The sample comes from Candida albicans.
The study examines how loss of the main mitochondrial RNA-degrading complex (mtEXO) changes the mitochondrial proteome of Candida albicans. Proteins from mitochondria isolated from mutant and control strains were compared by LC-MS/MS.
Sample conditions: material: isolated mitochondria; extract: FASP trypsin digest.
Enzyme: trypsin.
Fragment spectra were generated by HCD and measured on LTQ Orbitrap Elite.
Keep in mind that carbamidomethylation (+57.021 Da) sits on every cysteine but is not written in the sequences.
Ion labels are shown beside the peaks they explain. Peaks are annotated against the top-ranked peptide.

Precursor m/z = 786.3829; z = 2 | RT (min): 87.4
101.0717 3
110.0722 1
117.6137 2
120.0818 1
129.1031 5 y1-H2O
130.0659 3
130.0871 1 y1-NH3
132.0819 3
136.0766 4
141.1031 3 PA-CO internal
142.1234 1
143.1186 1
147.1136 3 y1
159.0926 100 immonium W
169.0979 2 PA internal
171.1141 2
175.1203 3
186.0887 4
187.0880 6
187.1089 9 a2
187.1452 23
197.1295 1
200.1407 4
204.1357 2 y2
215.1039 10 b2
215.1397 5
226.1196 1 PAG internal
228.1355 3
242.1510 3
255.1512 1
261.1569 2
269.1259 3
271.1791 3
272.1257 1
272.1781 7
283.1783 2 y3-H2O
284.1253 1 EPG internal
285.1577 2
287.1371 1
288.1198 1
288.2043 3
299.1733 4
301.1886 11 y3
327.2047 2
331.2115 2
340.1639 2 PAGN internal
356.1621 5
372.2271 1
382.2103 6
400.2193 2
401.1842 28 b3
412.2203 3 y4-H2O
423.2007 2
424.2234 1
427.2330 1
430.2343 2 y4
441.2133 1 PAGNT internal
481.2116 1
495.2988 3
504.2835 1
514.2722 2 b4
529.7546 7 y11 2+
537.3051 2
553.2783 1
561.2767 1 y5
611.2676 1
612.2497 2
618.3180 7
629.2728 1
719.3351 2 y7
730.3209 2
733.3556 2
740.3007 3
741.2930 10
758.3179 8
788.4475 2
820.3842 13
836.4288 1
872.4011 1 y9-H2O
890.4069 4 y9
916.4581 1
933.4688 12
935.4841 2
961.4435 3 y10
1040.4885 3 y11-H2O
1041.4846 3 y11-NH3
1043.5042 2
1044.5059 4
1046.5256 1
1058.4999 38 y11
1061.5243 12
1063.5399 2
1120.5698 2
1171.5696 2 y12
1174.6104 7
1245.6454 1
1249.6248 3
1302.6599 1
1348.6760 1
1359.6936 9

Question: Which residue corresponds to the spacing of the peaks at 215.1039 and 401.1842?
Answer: A gap of 186.0803 fits tryptophan (W), residue mass 186.0793.

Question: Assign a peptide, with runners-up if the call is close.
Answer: DVWIPAGNTGMEPGK (confidence 99%)

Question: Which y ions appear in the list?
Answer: y1, y2, y3, y4, y5, y7, y9, y10, y11 and y12.